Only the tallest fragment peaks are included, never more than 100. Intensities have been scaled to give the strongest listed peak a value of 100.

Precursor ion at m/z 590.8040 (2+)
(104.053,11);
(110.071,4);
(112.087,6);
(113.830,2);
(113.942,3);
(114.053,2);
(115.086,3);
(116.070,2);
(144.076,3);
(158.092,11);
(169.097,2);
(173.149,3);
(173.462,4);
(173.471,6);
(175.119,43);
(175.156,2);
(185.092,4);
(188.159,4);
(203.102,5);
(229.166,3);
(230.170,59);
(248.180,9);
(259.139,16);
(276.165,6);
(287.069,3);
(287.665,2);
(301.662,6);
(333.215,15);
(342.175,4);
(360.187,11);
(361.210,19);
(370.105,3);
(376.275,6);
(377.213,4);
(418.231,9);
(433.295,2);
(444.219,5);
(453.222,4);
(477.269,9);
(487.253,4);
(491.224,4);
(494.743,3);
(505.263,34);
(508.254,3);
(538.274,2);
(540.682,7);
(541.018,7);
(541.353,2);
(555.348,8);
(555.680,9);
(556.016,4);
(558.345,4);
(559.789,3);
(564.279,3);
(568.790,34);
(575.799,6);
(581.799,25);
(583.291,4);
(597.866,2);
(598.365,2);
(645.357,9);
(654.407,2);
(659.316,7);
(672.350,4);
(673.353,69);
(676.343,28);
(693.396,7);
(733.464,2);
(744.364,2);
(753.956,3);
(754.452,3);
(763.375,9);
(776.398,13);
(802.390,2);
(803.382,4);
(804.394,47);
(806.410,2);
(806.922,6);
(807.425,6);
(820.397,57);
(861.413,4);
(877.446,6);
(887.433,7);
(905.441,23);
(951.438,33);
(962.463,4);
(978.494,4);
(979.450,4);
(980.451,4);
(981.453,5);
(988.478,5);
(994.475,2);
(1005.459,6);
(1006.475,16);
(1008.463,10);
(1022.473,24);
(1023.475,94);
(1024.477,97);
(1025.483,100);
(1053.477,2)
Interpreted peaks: y1 +R (175.119); y2 +T (276.165); y3 +T (377.213); y4 +M (508.254); y6 +PA (676.343); y7 +S (763.375); y8 +G (820.397); b1 +[+229.1629]-M (361.210); b2 +G (418.231); b3 +S (505.263); b5 +PA (673.353); b6 +M (804.394); b7 +T (905.441); y1-17 (158.092); y2-17 (259.139); y3-17 (360.187); y4-17 (491.224); y6-17 (659.316); y8-18 (802.390); b3-18 (487.253); b7-18 (887.433); b8-18 (988.478); a1 (333.215); a3 (477.269); a5 (645.357); a6 (776.398); a7 (877.446); p-18(2+) (581.799); PA internal (169.097); SP internal (185.092); TT internal (203.102); imm M (104.053); imm R-17 (112.087); whole tag (230.170)
Proposed peptide: [+229.1629]-MGSPAMTTR
Posterior probability: 99%
Formula: C45[13C]4H86N13[15N]O15S2
Monoisotopic mass: 1179.5943 Da
Precursor error: -0.7 ppm
Share of listed intensity explained: 48%
Protein match: Serine hydroxymethyltransferase (CTHT_0047070, G0S9T2)
Protein positions: 441-449

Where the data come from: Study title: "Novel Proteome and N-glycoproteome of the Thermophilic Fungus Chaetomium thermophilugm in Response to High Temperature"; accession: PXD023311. In terms of species, the sample is from Thermochaetoides thermophila. Enzyme used for proteolysis: trypsin. Fragmentation: HCD; instrument: Q Exactive Plus.